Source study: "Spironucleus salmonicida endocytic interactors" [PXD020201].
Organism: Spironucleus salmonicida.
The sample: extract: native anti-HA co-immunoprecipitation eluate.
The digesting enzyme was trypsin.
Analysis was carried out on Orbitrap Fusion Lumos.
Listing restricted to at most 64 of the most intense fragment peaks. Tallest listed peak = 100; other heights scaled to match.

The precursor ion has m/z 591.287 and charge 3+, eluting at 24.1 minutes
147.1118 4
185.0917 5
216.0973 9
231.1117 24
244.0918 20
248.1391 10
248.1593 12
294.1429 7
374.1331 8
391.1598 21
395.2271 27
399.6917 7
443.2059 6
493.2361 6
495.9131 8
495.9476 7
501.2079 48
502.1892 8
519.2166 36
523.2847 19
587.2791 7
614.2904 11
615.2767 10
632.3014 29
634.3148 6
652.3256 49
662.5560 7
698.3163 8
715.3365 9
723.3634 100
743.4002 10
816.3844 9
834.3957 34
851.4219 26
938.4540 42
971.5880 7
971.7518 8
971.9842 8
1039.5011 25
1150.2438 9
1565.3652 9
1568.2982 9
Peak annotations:
147.1118  y1 +K
248.1593  y2 +T
395.2271  y3 +F
523.2847  y4 +Q
652.3256  y5 +E
723.3634  y6 +A
851.4219  y7 +Q
938.4540  y8 +S
1039.5011  y9 +T
391.1598  b3 +QFD
519.2166  b4 +Q
632.3014  b5 +I
834.3957  b7 +TT
634.3148  y5-H2O
374.1331  b3-NH3
501.2079  b4-H2O
502.1892  b4-NH3
614.2904  b5-H2O
615.2767  b5-NH3
715.3365  b6-H2O
816.3844  b7-H2O
248.1391  a2
216.0973  int SQ
244.0918  int DQ
Likeliest peptide: QFDQITTSQAEQFTK
Chance of being right: 99%
Elemental formula: C77H118N20O28 | Calculated mass: 1770.8424 Da | Intensity explained: 79% | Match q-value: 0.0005 | Taxon: Spironucleus salmonicida | Observed mass: 1770.839 Da